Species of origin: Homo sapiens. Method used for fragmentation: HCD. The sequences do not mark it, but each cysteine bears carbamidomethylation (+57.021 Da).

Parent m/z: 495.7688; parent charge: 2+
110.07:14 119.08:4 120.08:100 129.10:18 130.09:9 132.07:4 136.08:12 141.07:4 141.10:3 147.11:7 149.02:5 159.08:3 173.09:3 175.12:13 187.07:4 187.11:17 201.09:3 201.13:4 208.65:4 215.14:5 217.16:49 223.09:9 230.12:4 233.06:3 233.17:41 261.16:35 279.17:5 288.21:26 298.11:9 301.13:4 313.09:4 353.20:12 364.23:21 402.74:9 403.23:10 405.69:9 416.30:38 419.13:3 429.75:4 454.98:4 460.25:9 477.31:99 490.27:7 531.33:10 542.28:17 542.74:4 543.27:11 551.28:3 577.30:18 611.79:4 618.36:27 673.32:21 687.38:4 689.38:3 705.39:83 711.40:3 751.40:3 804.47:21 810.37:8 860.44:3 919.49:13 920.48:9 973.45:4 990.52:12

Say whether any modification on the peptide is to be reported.
No, nothing to report.

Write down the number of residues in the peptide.
9 amino acid residues.

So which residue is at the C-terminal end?
Lysine [K].

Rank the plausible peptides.
ADVSSDLRK
Assignment confidence: very strong, 99%

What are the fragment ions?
[(705.39, "y6"), (416.30, "y3"), (618.36, "y5"), (804.47, "y7"), (129.10, "y1-H2O"), (919.49, "y8"), (353.20, "y6++"), (990.52, "precursor"), (531.33, "y4"), (402.74, "y7++"), (460.25, "y8++"), (130.09, "y1-NH3"), (147.11, "y1"), (187.07, "b2"), (687.38, "y6-H2O"), (159.08, "a2")]

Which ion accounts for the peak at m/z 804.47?
m/z 804.47 is assigned as y7, that is, the last 7 residues (VSSDLRK), charge 1+.

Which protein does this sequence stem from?
Putative histone PARylation factor 1-like (A8MVJ9), residues 32 to 40 (other genes whose proteins hold it: 1).